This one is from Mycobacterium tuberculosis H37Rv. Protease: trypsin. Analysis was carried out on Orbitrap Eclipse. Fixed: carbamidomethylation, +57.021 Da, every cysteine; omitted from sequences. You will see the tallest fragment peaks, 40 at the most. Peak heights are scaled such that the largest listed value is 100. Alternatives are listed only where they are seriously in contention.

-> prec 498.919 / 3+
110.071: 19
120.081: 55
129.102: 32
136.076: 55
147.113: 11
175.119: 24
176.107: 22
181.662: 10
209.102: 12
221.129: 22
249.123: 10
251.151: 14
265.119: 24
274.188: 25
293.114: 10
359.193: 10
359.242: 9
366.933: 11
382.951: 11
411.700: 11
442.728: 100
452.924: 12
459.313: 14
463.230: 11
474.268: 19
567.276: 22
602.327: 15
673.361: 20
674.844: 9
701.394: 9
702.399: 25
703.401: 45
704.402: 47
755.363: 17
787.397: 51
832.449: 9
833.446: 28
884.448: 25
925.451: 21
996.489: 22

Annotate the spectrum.
imm. H at 110.071, imm. F at 120.081, y1 at 175.119, a2 at 221.129, b2 at 249.123, y2 at 274.188, b7++ at 411.700, y8++ at 463.230, y4 at 474.268, y10++ at 567.276, y5 at 602.327, y6 at 673.361, y8 at 925.451, y9 at 996.489

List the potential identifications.
FTLHAHDAQAEVR (99%)

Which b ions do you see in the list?
b2 and b7.

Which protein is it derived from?
UDP-N-acetylmuramoyl-tripeptide--D-alanyl-D-alanine ligase (murF, P9WJL1), residues 290 to 302.

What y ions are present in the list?
y1, y2, y4, y5, y6, y8, y9 and y10.